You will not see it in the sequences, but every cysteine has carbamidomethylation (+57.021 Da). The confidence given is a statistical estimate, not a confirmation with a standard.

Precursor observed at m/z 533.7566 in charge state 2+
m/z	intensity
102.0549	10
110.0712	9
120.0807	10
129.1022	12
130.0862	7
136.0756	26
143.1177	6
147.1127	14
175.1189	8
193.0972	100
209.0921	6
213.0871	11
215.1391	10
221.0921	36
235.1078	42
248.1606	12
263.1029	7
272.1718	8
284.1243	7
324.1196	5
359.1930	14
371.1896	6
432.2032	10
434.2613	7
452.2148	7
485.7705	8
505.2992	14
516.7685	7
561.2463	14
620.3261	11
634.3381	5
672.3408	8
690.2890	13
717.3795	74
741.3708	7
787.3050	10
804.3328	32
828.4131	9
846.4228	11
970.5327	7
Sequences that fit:
1. GYEPDASVTK	99%
Modified residues: none
Chemical formula: C46H71N11O18
Monoisotopic mass: 1065.4979 Da
Precursor mass error: +0.7 ppm
Matched intensity: 60%
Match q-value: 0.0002
Organism: Homo sapiens
Identified fragments:
147.1127 y1+
248.1606 y2+
434.2613 y4+
505.2992 y5+
620.3261 y6+
717.3795 y7+
359.1930 y7++
846.4228 y8+
221.0921 b2+
129.1022 y1-H2O+
130.0862 y1-NH3+
828.4131 y8-H2O+
193.0972 a2+
213.0871 internal-PD
284.1243 internal-PDA
102.0549 Imm-E
136.0756 Imm-Y

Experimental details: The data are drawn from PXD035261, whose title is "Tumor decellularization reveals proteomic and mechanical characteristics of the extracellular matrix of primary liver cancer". The biological source of the sample is Homo sapiens. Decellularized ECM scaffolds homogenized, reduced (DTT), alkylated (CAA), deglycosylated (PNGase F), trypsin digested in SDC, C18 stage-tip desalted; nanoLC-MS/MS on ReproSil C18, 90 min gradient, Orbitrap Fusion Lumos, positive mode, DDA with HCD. Cleaved with trypsin. The instrument in this experiment was Orbitrap Fusion Lumos; ions were fragmented by HCD.